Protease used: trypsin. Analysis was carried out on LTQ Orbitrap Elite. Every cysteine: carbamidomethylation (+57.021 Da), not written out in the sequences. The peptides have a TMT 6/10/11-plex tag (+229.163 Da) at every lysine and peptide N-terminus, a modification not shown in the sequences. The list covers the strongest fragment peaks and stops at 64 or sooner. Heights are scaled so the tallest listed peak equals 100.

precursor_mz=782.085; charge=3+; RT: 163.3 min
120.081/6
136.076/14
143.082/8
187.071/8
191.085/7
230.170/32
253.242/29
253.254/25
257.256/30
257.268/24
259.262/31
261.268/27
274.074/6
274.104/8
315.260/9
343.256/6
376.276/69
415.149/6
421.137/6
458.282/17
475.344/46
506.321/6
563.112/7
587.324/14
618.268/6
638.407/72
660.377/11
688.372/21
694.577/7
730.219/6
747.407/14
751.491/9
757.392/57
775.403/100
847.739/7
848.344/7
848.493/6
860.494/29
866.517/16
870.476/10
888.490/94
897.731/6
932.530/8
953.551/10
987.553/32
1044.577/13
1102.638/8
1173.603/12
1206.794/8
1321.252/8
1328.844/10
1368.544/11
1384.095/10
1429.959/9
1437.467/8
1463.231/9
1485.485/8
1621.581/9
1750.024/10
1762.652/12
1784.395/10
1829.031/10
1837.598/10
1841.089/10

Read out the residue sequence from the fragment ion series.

The precursor at m/z 782.085 with charge 3+ has a neutral mass of 2343.233 Da.

y series | from C-terminus | start H2O + H+ (19.018):
y1 376.276: +357.258 = K(+229.16)
y2 475.344: +99.068 = V
y3 638.407: +163.063 = Y
y4 751.491: +113.084 = L/I
y5 866.517: +115.026 = D
y6 953.551: +87.034 = S
Whole peptide (MH+) minus the last y ion: 1390.69 = a gap of unknown composition

b series read N-terminus first; origin at a proton (1.007):
b1 343.256: +342.249 = L/I with the terminal +229.16
b2 458.282: +115.026 = D
b3 587.324: +129.042 = E
b4 688.372: +101.048 = T
b5 775.403: +87.031 = S
b6 888.490: +113.087 = L/I
b7 987.553: +99.063 = V
b8 1044.577: +57.024 = G

Given the precursor mass, the b ion at 1044.577 and the y ion at 953.551 break bonds that are 347.12 apart: a gap of unknown composition

Result: LDETSLVG{347.12}SDLYVK, incomplete where a mass is shown. L = Leu or Ile.

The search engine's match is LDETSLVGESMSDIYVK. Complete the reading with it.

ESM accounts for the 347.12 gap (calc. 347.115).
Total: 2343.229 Da calculated, 2343.233 Da from the precursor.

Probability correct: 99%
Annotated peaks: 775.40 b5; 888.49 b6; 638.41 y3; 376.28 y1; 757.39 b5-H2O; 475.34 y2; 230.17 whole tag; 987.55 b7; 860.49 a6; 688.37 b4; 458.28 b2; 866.52 y5; 136.08 immonium Y; 747.41 a5; 587.32 b3; 1044.58 b8; 660.38 a4; 870.48 b6-H2O; 953.55 y6; 751.49 y4; 315.26 a1; 187.07 int GE; 274.10 int GES; 421.14 int SMSD; 343.26 b1